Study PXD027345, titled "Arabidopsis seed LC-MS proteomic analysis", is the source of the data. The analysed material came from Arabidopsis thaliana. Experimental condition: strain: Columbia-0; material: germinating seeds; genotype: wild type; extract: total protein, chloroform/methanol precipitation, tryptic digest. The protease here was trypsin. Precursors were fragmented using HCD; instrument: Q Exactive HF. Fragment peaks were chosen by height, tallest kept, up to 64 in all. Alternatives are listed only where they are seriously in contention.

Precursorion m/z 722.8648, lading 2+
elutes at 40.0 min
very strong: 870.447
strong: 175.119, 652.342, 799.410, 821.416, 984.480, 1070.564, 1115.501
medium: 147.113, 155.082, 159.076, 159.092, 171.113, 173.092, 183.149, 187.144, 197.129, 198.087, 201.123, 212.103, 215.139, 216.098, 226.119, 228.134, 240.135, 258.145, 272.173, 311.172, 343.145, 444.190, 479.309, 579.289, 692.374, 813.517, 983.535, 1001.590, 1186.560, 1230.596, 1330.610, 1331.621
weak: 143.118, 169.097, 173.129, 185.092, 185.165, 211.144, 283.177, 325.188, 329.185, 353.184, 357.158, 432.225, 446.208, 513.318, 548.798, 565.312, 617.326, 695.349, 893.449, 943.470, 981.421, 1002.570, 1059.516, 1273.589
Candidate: ITC[Carbamidomethyl]SIAFSFSGVR - 0.99
Modifications: carbamidomethylation on C3
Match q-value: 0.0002
Order not shown by the fragments: I1-T2, F9-V12
Identified fragments:
* 175.119 = y(1)
* 565.312 = y(5)
* 652.342 = y(6)
* 799.410 = y(7)
* 870.447 = y(8)
* 983.535 = y(9)
* 1070.564 = y(10)
* 1230.596 = y(11)
* 215.139 = b(2)
* 197.129 = b(2)-18
* 357.158 = b(3)-18
* 444.190 = b(4)-18
* 187.144 = a(2)